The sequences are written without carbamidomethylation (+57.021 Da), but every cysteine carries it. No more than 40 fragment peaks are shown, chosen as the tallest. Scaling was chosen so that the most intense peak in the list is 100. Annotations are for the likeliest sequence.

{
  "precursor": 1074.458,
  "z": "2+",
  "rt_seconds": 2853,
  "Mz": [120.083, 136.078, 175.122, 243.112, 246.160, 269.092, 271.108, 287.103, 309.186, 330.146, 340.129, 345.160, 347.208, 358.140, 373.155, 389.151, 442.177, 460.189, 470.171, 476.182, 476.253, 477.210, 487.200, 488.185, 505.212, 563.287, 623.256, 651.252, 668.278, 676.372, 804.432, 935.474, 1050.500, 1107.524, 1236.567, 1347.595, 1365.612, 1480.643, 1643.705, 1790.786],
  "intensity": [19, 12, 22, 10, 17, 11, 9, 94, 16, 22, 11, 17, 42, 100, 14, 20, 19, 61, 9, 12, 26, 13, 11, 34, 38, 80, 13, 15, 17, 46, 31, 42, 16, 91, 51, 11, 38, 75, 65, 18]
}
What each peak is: y1 +R = 175.122, y2 +A = 246.160, y3 +T = 347.208, y4 +E = 476.253, y5 +S = 563.287, y6 +L = 676.372, y7 +Q = 804.432, y8 +M = 935.474, y9 +D = 1050.500, y10 +G = 1107.524, y11 +E = 1236.567, y12 +E = 1365.612, y13 +D = 1480.643, y14 +Y = 1643.705, y15 +F = 1790.786, b3 +DGN = 287.103, b4 +A = 358.140, b5 +F = 505.212, b6 +Y = 668.278, y12-H2O = 1347.595, b3-H2O = 269.092, b4-H2O = 340.129, b5-H2O = 487.200, b5-NH3 = 488.185, b6-NH3 = 651.252, a4 = 330.146, GNA internal = 243.112, immonium F = 120.083, immonium Y = 136.078
Putative IDs:
1. DGNAFYDEEGDMQLSETAR: 99%
PTMs: none
Elemental formula: C88H130N24O37S
Calculated monoisotopic mass: 2146.8749 Da
Share of listed intensity explained: 84%

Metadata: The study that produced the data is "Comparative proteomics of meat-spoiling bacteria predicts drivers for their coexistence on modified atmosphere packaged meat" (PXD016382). The protease used was trypsin. How were the spectra acquired? On Q Exactive HF-X, using HCD.